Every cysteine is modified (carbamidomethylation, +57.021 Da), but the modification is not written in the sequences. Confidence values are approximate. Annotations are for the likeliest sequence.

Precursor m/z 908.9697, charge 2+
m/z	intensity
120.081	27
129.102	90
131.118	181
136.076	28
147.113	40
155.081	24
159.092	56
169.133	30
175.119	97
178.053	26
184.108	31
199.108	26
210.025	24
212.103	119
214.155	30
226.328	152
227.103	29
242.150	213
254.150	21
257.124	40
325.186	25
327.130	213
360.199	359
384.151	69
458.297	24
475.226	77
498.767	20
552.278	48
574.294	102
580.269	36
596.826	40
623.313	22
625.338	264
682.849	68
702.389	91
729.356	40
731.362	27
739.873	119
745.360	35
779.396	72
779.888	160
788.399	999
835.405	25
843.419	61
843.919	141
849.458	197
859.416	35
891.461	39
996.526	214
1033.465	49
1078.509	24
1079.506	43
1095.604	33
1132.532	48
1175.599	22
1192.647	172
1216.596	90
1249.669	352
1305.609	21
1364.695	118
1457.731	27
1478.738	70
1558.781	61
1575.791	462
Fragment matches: [(175.119, "y1 +R"), (360.199, "y3 +GQ"), (475.226, "y4 +D"), (574.294, "y5 +V"), (702.389, "y6 +K"), (849.458, "y7 +F"), (996.526, "y8 +F"), (498.767, "y8^2"), (1095.604, "y9 +V"), (1192.647, "y10 +P"), (596.826, "y10^2"), (1249.669, "y11 +G"), (625.338, "y11^2"), (1364.695, "y12 +D"), (682.849, "y12^2"), (1478.738, "y13 +N"), (739.873, "y13^2"), (1575.791, "y14 +P"), (788.399, "y14^2"), (242.150, "b2 +IQ"), (1457.731, "b13"), (731.362, "y13-17^2"), (779.396, "y14-18^2"), (779.888, "y14-17^2"), (843.419, "y15-18^2"), (843.919, "y15-17^2"), (214.155, "a2"), (155.081, "GP internal"), (184.108, "PN-28 internal"), (212.103, "PN internal"), (254.150, "GPV internal"), (327.130, "PND internal"), (384.151, "PNDG internal"), (580.269, "PNDGPV internal"), (120.081, "F immonium")]
Candidate peptides:
  IQPNDGPVFFKVDGQR (confidence 99%)
Modified residues: none
Error: -1.1 ppm
Share of listed intensity explained: 79%
Bond coverage: 13 of 15
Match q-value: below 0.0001
Observed mass: 1815.925 Da
Residues the ladder does not order: I1-Q2, G14-Q15

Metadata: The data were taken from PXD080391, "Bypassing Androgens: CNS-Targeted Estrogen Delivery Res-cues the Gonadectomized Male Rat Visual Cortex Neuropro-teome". This one is from Rattus norvegicus. Sample conditions: strain: Brown Norway; material: visual cortex. Protein cleavage by trypsin. Spectrometer: Orbitrap Exploris 480.